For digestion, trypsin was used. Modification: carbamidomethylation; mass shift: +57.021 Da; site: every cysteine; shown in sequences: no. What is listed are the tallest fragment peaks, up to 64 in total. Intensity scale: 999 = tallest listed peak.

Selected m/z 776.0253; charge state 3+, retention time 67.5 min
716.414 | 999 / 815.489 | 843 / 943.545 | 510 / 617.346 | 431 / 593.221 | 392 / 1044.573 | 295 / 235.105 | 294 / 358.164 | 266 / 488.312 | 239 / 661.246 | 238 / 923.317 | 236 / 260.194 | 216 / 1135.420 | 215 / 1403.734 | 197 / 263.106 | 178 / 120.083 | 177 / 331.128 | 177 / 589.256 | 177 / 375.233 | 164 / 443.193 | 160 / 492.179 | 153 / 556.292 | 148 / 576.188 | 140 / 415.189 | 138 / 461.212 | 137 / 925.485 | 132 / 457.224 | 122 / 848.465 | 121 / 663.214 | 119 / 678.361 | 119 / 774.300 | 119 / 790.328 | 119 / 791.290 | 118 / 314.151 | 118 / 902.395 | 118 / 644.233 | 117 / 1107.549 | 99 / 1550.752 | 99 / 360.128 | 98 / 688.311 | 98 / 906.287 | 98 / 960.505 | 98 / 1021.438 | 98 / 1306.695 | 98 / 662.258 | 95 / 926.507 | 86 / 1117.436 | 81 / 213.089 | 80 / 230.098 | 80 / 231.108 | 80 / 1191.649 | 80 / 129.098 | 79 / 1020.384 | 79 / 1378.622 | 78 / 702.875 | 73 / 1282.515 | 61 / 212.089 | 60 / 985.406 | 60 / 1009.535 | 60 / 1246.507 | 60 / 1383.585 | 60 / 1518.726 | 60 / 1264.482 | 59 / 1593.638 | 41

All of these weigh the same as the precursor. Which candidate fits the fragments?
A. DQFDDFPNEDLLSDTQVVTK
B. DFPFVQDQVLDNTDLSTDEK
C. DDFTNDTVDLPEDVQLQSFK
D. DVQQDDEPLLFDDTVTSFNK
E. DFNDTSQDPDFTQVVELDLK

E: DFNDTSQDPDFTQVVELDLK.

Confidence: almost certain, 99%
Fragment assignments: 120.083 (immonium F), 213.089 (int. DP), 235.105 (a2), 260.194 (y2), 263.106 (b2), 331.128 (int. NDT), 358.164 (int. ELD), 360.128 (b3-NH3), 375.233 (y3), 457.224 (int. VELD), 488.312 (y4), 492.179 (b4), 576.188 (b5-NH3), 589.256 (int. PDFTQ), 593.221 (b5), 617.346 (y5), 662.258 (b6-H2O), 663.214 (b6-NH3), 716.414 (y6), 790.328 (b7-H2O), 791.290 (b7-NH3), 815.489 (y7), 906.287 (b8-NH3), 923.317 (b8), 926.507 (y8-NH3), 943.545 (y8), 1020.384 (b9), 1044.573 (y9), 1117.436 (b10-H2O), 1135.420 (b10), 1191.649 (y10), 1264.482 (b11-H2O), 1282.515 (b11), 1306.695 (y11), 1383.585 (b12), 1403.734 (y12), 1518.726 (y13), 1593.638 (b14-NH3)